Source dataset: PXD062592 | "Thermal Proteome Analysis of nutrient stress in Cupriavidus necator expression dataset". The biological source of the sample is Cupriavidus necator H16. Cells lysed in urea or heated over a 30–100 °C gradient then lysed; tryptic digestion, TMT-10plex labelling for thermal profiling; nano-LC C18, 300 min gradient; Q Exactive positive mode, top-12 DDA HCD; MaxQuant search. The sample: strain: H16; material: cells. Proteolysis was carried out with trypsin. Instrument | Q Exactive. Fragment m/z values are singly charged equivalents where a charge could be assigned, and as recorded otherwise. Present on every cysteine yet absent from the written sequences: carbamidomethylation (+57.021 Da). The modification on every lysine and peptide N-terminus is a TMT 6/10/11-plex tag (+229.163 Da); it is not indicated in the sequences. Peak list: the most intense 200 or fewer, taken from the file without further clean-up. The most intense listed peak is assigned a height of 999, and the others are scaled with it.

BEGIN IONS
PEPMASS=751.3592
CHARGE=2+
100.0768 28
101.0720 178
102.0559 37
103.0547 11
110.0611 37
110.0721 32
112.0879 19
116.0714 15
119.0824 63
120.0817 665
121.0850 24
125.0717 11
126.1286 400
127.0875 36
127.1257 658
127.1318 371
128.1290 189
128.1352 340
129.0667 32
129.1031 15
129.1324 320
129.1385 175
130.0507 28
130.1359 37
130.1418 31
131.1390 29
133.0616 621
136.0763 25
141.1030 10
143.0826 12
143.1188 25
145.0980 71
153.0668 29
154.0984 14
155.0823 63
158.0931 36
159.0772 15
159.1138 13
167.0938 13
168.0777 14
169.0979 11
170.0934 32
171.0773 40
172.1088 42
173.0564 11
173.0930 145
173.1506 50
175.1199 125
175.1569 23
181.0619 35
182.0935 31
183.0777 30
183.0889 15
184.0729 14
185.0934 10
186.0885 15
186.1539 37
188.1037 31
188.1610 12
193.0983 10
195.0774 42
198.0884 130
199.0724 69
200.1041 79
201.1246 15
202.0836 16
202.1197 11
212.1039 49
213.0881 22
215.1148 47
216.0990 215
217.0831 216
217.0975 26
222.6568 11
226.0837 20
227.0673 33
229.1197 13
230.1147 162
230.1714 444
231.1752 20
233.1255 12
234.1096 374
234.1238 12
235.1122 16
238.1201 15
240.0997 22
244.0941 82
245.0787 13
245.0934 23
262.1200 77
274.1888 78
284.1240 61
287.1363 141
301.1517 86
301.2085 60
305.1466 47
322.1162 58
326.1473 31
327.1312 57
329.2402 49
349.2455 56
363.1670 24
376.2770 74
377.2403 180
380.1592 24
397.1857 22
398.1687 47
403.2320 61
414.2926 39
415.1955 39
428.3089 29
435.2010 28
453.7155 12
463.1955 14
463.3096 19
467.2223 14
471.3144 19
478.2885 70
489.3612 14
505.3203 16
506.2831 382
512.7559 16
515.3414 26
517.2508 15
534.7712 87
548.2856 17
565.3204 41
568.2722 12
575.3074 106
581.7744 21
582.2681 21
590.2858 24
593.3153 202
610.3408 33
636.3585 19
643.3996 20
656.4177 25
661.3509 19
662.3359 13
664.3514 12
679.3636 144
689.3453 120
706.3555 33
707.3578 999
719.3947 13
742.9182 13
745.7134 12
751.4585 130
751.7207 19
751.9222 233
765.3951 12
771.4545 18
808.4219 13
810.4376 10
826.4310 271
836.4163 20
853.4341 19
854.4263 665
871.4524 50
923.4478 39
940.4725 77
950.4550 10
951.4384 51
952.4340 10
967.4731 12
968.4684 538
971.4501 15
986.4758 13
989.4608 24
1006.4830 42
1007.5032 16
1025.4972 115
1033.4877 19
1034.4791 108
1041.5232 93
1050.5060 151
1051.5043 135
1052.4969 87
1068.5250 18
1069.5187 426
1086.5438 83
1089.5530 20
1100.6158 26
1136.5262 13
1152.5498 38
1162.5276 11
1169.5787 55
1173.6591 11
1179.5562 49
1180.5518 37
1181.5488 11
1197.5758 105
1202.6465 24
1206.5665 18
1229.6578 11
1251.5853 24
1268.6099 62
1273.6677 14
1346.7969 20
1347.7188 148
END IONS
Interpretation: FESNFNTQATN (0.99)
Mass error: -0.6 ppm
Matched intensity: 70%
Bond coverage: 10 of 10
Protein match: Lysozyme C (LYZ, P00698)
Organism: Gallus gallus
Neutral mass: 1500.704 Da
Cleavage: one end was not made by the enzyme
Order not fixed by the main ion series: none
Fragment matches: 707.3578: b4, 120.0817: immonium F, 854.4263: b5, 127.1257: tag reporter, 133.0616: y1, 968.4684: b6, 230.1714: intact tag, 1069.5187: b7, 126.1286: tag reporter, 506.2831: b2, 234.1096: y2, 127.1318: tag reporter, 128.1352: tag reporter, 129.1324: tag reporter, 826.4310: a5, 217.0831: y2-NH3, 216.0990: y2-H2O, 593.3153: b3, 128.1290: tag reporter, 377.2403: b1, 101.0720: immonium Q, 129.1385: tag reporter, 230.1147: internal-TQ, 173.0930: internal-AT, 679.3636: a4, 287.1363: y3-H2O, 689.3453: b4-H2O, 575.3074: b3-H2O, 1197.5758: b8, 1041.5232: a7, 301.1517: internal-TQA, 200.1041: internal-QA, 940.4725: a6, 262.1200: internal-NF, 145.0980: internal-AT-CO, 478.2885: a2, 155.0823: internal-AT-H2O, 1268.6099: b9, 349.2455: a1, 1169.5787: a8, 951.4384: b6-NH3, 212.1039: internal-TQ-H2O, 305.1466: y3, 172.1088: internal-QA-CO, 565.3204: a3, 415.1955: y4-H2O, 102.0559: immonium E, 130.1359: tag reporter, 130.1418: tag reporter, 131.1390: tag reporter, 121.0850: immonium F iso1, 1251.5853: b9-NH3, 363.1670: internal-FNT, 231.1752: intact tag iso1, 836.4163: b5-H2O, 202.0836: internal-SN, 235.1122: y2 iso1, 463.1955: internal-SNFN, 184.0729: internal-SN-H2O, 234.1238: internal-NF-CO, 202.1197: internal-TQ-CO, 952.4340: b6-NH3 iso1, 950.4550: b6-H2O